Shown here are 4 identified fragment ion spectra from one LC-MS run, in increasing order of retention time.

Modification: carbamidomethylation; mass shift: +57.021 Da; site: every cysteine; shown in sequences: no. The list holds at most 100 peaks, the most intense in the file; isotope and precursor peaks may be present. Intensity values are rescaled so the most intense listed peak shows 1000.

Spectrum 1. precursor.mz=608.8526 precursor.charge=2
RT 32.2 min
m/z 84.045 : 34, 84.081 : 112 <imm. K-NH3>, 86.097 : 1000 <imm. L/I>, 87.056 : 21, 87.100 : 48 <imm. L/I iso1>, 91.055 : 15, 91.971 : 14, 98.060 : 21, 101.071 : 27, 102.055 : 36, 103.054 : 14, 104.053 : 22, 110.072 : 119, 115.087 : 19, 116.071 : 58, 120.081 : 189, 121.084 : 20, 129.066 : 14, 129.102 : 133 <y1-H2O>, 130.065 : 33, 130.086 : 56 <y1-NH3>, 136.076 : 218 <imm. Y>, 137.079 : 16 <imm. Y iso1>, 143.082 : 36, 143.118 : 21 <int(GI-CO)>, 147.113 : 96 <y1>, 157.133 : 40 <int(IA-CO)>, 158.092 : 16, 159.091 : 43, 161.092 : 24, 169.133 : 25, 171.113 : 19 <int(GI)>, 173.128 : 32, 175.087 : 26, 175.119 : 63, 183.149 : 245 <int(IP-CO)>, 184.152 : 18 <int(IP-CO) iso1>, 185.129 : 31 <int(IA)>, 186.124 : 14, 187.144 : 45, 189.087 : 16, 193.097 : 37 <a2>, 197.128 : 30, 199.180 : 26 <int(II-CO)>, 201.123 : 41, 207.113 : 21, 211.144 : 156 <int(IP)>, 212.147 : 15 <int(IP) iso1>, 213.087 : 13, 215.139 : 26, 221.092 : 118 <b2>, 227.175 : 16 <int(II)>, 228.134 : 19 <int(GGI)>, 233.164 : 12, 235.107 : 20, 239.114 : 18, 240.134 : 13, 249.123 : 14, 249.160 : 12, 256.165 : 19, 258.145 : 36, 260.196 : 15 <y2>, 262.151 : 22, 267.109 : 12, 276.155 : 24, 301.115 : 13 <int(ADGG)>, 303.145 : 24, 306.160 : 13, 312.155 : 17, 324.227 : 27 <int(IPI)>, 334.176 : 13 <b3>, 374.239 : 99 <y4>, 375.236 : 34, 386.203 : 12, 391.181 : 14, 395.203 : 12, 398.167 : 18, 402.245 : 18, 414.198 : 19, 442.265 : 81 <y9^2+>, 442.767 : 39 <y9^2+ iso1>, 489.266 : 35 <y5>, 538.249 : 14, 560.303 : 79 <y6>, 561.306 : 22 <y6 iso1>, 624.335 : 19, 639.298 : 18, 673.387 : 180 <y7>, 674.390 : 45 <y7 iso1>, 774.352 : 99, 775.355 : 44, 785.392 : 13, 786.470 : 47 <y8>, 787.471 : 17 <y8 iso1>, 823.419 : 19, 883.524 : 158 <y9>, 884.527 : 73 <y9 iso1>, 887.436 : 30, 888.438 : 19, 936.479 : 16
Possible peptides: {"YGIPIIADGGIK": "99%"}
Modifications: none
Monoisotopic mass: 1215.6863 Da
Neutral mass: 1215.691 Da

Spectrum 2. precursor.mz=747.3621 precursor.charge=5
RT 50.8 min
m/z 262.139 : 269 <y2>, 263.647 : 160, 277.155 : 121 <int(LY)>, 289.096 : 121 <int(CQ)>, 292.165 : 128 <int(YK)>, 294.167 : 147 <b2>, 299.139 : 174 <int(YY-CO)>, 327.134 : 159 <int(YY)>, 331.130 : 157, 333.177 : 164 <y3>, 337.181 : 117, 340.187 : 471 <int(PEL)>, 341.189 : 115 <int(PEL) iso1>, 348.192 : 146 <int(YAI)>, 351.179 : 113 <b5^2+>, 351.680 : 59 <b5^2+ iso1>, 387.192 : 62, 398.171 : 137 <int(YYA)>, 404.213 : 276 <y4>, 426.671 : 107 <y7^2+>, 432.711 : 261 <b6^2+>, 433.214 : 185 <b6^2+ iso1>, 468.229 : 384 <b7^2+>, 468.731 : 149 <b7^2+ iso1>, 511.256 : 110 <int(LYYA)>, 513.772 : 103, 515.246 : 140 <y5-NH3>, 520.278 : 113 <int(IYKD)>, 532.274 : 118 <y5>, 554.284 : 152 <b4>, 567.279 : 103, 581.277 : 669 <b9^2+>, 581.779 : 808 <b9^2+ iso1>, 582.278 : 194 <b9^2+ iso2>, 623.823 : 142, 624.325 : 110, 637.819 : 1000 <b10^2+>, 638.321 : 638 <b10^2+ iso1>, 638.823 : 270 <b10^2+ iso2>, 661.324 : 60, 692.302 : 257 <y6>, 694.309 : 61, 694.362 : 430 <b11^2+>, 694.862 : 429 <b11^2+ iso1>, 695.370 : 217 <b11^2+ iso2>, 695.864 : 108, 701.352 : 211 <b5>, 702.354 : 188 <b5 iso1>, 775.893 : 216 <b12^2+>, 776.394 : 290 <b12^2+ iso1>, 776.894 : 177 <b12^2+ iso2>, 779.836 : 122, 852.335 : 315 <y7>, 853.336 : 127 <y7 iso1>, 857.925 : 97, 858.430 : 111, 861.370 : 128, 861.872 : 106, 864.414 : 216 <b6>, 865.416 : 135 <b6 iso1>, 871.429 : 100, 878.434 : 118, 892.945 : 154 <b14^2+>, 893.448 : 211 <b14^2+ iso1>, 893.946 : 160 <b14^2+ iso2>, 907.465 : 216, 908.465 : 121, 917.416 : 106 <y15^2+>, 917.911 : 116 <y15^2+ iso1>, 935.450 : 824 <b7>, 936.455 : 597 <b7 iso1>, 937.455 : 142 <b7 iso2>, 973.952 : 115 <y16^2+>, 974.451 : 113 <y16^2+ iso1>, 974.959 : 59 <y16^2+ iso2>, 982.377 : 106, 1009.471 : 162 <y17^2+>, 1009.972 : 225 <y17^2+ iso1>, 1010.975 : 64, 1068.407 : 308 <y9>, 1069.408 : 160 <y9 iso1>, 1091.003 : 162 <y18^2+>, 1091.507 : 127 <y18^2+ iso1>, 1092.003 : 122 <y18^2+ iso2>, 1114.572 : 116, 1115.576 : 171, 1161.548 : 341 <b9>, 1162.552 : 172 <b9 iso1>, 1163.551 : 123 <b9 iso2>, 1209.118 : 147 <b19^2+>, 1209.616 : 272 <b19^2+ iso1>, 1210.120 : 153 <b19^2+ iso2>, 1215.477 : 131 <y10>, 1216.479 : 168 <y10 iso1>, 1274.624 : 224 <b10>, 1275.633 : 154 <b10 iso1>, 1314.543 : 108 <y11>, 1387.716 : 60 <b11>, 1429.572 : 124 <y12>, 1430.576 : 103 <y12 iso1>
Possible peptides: {"RHPYFYAPELLYYAIIYKDVFSECCQAADK selected as M+2": "99%"}
Modifications: only the fixed ones
Monoisotopic mass: 3729.7636 Da
Neutral mass: 3731.774 Da (M+2 peak)

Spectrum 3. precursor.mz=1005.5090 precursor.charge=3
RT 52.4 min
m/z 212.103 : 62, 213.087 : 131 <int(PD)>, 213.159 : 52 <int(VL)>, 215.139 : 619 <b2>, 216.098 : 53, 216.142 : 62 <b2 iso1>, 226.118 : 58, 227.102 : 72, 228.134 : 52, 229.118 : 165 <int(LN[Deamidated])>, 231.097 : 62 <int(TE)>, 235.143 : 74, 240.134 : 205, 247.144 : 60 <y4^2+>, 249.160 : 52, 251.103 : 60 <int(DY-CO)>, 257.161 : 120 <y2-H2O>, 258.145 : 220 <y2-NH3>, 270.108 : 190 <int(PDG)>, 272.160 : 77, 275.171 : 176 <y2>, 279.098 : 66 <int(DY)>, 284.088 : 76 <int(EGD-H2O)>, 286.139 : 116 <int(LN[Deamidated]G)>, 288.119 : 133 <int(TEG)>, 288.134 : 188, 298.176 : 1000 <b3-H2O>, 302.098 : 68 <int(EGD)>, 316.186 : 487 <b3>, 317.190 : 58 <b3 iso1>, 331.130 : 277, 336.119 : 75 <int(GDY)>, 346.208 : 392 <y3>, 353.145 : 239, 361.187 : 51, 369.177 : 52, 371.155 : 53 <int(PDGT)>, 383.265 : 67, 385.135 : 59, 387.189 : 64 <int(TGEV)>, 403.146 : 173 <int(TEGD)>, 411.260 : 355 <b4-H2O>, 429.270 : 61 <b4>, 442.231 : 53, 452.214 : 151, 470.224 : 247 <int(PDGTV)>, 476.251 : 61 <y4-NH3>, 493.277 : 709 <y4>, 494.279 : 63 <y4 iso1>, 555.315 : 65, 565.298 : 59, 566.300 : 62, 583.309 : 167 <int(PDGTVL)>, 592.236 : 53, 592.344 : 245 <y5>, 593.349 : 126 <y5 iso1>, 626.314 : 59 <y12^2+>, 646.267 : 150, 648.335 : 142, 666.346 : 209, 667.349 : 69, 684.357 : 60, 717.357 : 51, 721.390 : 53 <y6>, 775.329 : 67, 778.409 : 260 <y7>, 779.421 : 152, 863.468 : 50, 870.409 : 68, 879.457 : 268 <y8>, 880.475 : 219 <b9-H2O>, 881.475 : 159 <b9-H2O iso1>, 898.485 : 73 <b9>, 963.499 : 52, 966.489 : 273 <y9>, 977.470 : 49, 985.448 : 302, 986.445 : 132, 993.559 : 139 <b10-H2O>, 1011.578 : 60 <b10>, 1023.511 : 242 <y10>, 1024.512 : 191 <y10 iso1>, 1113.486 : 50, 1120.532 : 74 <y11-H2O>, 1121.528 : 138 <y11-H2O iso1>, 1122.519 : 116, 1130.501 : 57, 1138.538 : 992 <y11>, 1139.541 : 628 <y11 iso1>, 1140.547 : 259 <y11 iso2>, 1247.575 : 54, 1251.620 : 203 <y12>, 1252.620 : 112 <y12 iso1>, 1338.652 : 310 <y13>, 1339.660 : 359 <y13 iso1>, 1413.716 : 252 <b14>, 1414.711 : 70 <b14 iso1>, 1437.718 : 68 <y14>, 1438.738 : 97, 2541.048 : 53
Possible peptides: {"TLTLPDGTVLTEGDYVSLN[Deamidated]GSTGEVFAQK selected as M+1": "90%"}
Modifications: deamidation on N19
Monoisotopic mass: 3012.4815 Da
Neutral mass: 3013.505 Da (M+1 peak)

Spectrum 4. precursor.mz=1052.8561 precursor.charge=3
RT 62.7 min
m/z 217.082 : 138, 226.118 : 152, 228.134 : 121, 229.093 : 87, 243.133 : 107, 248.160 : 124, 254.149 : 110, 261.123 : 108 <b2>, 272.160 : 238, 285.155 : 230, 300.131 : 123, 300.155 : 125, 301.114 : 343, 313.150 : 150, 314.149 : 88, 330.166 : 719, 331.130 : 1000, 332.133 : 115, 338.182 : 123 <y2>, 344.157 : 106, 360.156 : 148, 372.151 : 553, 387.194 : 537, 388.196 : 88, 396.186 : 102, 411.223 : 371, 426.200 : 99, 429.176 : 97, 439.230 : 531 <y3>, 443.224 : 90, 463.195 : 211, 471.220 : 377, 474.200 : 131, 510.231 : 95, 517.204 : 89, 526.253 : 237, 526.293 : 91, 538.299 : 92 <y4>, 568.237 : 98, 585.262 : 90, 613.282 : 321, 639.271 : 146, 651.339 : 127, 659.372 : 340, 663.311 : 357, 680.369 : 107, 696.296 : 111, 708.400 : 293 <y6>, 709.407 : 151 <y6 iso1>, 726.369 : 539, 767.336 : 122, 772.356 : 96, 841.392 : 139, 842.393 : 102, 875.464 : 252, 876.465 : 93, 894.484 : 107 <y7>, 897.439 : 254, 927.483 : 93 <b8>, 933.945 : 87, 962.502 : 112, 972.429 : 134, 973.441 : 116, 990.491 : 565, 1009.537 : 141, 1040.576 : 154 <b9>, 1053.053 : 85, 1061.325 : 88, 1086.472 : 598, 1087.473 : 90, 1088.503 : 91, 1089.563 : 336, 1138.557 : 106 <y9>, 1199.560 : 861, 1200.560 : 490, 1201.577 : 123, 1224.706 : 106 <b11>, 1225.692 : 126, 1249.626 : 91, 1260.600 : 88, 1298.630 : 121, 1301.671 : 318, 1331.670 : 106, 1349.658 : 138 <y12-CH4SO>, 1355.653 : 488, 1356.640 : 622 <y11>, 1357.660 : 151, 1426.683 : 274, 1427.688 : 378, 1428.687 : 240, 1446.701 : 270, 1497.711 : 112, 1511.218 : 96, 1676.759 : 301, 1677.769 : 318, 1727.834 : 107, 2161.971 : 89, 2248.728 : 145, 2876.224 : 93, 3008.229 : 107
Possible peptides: {"YPLPQSLQLALPDFSAGAM[Oxidation]EN[Deamidated]WGLVTYR selected as M+2": "85%", "other": "15%"}
Modifications: oxidation on M19 and deamidation on N21
Monoisotopic mass: 3153.5481 Da
Neutral mass: 3155.546 Da (M+2 peak)

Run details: Digestion was done with trypsin. How were the spectra acquired? On Q Exactive, using HCD.